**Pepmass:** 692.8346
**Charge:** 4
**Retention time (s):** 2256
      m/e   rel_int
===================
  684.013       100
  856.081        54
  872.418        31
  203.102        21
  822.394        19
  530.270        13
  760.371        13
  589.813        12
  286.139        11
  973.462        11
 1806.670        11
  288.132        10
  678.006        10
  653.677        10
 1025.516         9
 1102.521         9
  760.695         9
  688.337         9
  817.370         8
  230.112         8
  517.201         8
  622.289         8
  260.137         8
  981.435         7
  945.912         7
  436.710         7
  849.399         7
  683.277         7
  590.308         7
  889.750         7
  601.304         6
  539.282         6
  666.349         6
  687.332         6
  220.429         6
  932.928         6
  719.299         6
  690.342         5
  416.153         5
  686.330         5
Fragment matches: 203.102 = b2 | 260.137 = int TW-CO | 286.139 = b3-H2O | 288.132 = int TW | 416.153 = int WND | 436.710 = y9 2+ | 517.201 = int TWND | 530.270 = y5 | 601.304 = y6 | 684.013 = y20 3+ | 688.337 = y7 | 719.299 = b6 | 760.371 = y22 3+ | 822.394 = y23 3+ | 849.399 = y17 2+ | 856.081 = y24 3+ | 872.418 = y9 | 889.750 = y25 3+ | 973.462 = y10 | 1025.516 = y20 2+ | 1102.521 = y11
Assignment: TTTWNDPRVPSEGPKETPSSANGPSR 90%
Molecular formula: C116H182N36O43
Calculated monoisotopic mass: 2767.3161 Da
Mass error: -2.5 ppm
Intensity explained: 71%
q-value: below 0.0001

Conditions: The sample material stems from Homo sapiens. Sample conditions: strain: HEK293; material: cell lysate; extract: GFP-Trap affinity pull-down. Cleavage enzyme: trypsin. Peptides were fragmented with HCD and the spectra were recorded on Q Exactive HF-X.